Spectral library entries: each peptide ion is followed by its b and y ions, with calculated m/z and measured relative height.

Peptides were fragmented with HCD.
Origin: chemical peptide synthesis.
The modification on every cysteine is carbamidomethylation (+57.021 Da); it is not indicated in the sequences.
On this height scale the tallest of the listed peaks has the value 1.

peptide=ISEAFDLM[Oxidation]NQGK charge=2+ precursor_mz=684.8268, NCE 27
(147.113, 0.04) y1
(201.123, 0.42) b2
(204.134, 0.22) y2
(330.166, 0.22) b3
(332.193, 0.08) y3
(401.203, 0.31) b4
(411.195, 0.03) y7^2
(446.236, 0.25) y4
(484.729, 0.12) y8^2
(548.271, 0.06) b5
(584.769, 0.10) y10^2
(593.271, 0.35) y5
(628.285, 0.13) y11^2
(663.298, 0.10) b6
(706.355, 0.37) y6
(776.383, 0.03) b7
(821.382, 0.87) y7
(923.418, 0.02) b8
(968.451, 1.00) y8
(1039.488, 0.63) y9
(1165.519, 0.02) b10
(1168.530, 0.33) y10
(1222.541, 0.01) b11
(1255.562, 0.39) y11

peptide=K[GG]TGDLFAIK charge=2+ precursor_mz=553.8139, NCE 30
(147.113, 0.55) y1
(260.197, 0.25) y2
(331.234, 0.20) y3
(344.193, 0.15) b2
(424.219, 0.03) b7^2
(478.302, 0.12) y4
(591.386, 0.18) y5
(629.325, 0.10) b5
(706.413, 0.06) y6
(763.435, 1.00) y7
(776.394, 0.14) b6
(847.431, 0.35) b7
(864.483, 0.68) y8
(960.515, 0.14) b8

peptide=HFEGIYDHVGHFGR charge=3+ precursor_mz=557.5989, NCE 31
(175.119, 0.11) y1
(232.140, 0.06) y2
(258.638, 0.03) y4^2
(285.135, 0.32) b2
(336.682, 0.03) y6^2
(379.209, 0.11) y3
(405.212, 0.28) y7^2
(414.177, 0.03) b3
(500.220, 0.39) b8^2
(516.268, 0.12) y4
(544.257, 0.09) y9^2
(549.754, 0.06) b9^2
(573.289, 1.00) y5
(578.265, 0.05) b10^2
(584.283, 0.11) b5
(600.799, 0.03) y10^2
(629.310, 0.20) y11^2
(672.358, 0.43) y6
(693.831, 0.36) y12^2
(747.346, 0.03) b6
(767.365, 0.46) y13^2
(809.417, 0.15) y7
(862.373, 0.48) b7
(924.443, 0.12) y8
(999.432, 0.03) b8
(1087.507, 0.09) y9
(1257.612, 0.02) y11

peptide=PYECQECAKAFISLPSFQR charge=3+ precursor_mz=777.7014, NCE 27
(261.123, 0.20) b2
(317.669, 0.04) y5^2
(390.166, 0.12) b3
(550.197, 0.04) b4
(619.252, 0.27) b10^2
(634.331, 1.00) y5
(678.255, 0.04) b5
(692.787, 0.13) b11^2
(747.415, 0.18) y6
(749.329, 0.11) b12^2
(792.845, 0.05) b13^2
(807.298, 0.13) b6
(834.447, 0.62) y7
(849.387, 0.04) b14^2
(891.454, 0.04) y15^2
(947.531, 0.26) y8
(971.469, 0.17) y16^2
(1035.990, 0.66) y17^2
(1038.366, 0.17) b8
(1094.599, 0.29) y9
(1117.522, 0.25) y18^2
(1165.636, 0.26) y10

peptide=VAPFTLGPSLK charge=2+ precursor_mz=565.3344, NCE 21
(171.113, 0.04) b2
(480.282, 1.00) y9^2
(501.303, 0.03) y5
(515.800, 0.04) y10^2
(614.387, 0.01) y6
(715.435, 0.03) y7
(862.503, 0.01) y8
(959.556, 0.08) y9

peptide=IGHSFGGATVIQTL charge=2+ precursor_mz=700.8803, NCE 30
(132.102, 0.25) y1
(171.113, 0.01) b2
(233.150, 0.84) y2
(308.172, 0.17) b3
(361.208, 0.26) y3
(395.204, 0.10) b4
(414.704, 0.17) b9^2
(464.238, 0.35) b10^2
(474.292, 0.04) y4
(520.780, 0.12) b11^2
(542.272, 0.13) b5
(584.809, 0.07) b12^2
(599.294, 0.07) b6
(635.333, 0.12) b13^2
(656.315, 0.06) b7
(727.352, 0.28) b8
(828.400, 0.48) b9
(927.468, 1.00) b10
(1040.552, 0.63) b11
(1168.611, 0.25) b12

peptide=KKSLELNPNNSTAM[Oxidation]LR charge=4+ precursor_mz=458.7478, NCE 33
(129.102, 0.66) b2^2
(175.119, 0.38) y1
(218.123, 0.02) y3^2
(229.160, 0.01) b4^2
(253.641, 0.11) y4^2
(257.197, 0.07) b2
(288.203, 0.28) y2
(293.682, 0.03) b5^2
(304.165, 0.06) y5^2
(342.198, 0.03) b9^3
(350.224, 0.06) b6^2
(407.245, 0.26) b7^2
(435.238, 0.45) y3
(455.771, 0.12) b8^2
(457.313, 0.06) b4
(506.276, 1.00) y4
(510.251, 0.05) y9^2
(512.793, 0.18) b9^2
(553.291, 0.03) b15^3
(569.814, 0.11) b10^2
(586.356, 0.25) b5
(607.323, 0.67) y5
(613.330, 0.05) b11^2
(694.355, 0.19) y6
(699.440, 0.16) b6
(808.398, 0.08) y7
(813.483, 0.28) b7
(1024.579, 0.02) b9

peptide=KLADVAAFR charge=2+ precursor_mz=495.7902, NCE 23
(242.186, 0.12) b2
(428.250, 0.12) b4
(464.262, 0.12) y4
(563.330, 0.25) y5
(678.357, 0.19) y6
(749.394, 1.00) y7
(862.478, 0.81) y8

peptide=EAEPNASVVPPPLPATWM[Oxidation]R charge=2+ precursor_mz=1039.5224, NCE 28
(330.130, 0.01) b3
(541.225, 0.01) b5
(591.310, 0.06) y10^2
(612.262, 0.07) b6
(699.294, 0.05) b7
(777.371, 0.07) y6
(798.363, 0.14) b8
(874.961, 0.02) y16^2
(897.431, 0.28) b9
(987.508, 0.01) y8
(994.484, 0.01) b10
(1084.561, 0.06) y9
(1181.614, 1.00) y10
(1280.682, 0.13) y11
(1379.750, 0.02) y12
(1466.782, 0.02) y13

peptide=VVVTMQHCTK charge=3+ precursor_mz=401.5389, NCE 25
(147.113, 0.05) y1
(199.144, 0.28) b2
(248.160, 0.03) y2
(337.158, 0.01) y5^2
(402.678, 0.17) y6^2
(408.191, 0.08) y3
(453.202, 0.48) y7^2
(502.736, 1.00) y8^2
(545.250, 0.16) y4
(552.270, 0.25) y9^2
(673.309, 0.13) y5
(804.349, 0.24) y6
(905.397, 0.22) y7

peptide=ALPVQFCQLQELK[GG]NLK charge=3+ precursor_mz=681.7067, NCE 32
(147.113, 0.37) y1
(185.128, 0.43) b2
(260.197, 0.18) y2
(282.181, 0.09) b3
(374.240, 0.49) y3
(381.250, 0.12) b4
(616.378, 0.74) y4
(694.372, 0.08) y10^2
(729.462, 0.64) y5
(767.906, 0.13) y11^2
(831.935, 0.11) y12^2
(858.504, 1.00) y6
(929.996, 0.37) y14^2
(986.563, 0.80) y7
(1099.647, 0.36) y8
(1227.706, 0.17) y9
(1387.736, 0.18) y10
(1534.805, 0.16) y11

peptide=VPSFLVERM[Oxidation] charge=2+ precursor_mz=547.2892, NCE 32
(166.053, 0.81) y1
(197.128, 0.21) b2
(284.160, 0.06) b3
(322.154, 0.07) y2
(405.713, 0.02) y6^2
(431.229, 0.04) b4
(451.197, 0.21) y3
(464.766, 0.02) b8^2
(497.755, 1.00) y8^2
(544.313, 0.06) b5
(550.265, 0.55) y4
(663.349, 0.53) y5
(810.418, 0.45) y6
(897.450, 0.89) y7
(928.525, 0.09) b8
(994.503, 0.20) y8

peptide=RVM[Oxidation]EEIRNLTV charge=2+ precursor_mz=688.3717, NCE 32
(219.134, 0.33) y2
(465.745, 0.33) b7^2
(661.297, 0.67) b5
(715.446, 1.00) y6